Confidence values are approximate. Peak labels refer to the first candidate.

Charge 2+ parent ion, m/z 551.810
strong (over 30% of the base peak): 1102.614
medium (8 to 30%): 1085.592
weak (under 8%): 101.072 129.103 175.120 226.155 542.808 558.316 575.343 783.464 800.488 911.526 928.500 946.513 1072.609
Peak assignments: 175.120 is y1, 575.343 is y4, 800.488 is y6, 928.500 is b8, 558.316 is y4-NH3, 783.464 is y6-NH3, 911.526 is y7-NH3, 542.808 is precursor-H2O++, 1102.614 is precursor, 101.072 is Imm-Q
Leading candidate: SSQPKPFRR (fairly confident, 90%)
PTMs: none | Molecular formula: C48H79N17O13 | Monoisotopic mass: 1101.6043 Da | Source protein: Nucleoprotein TPR (TPR, P12270) | Protein positions: 2317-2325 | Observed mass: 1101.605 Da

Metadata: Sampled organism(s): Homo sapiens. The spectra come from peptides that were not subjected to protease digestion. MS used: orbitrap.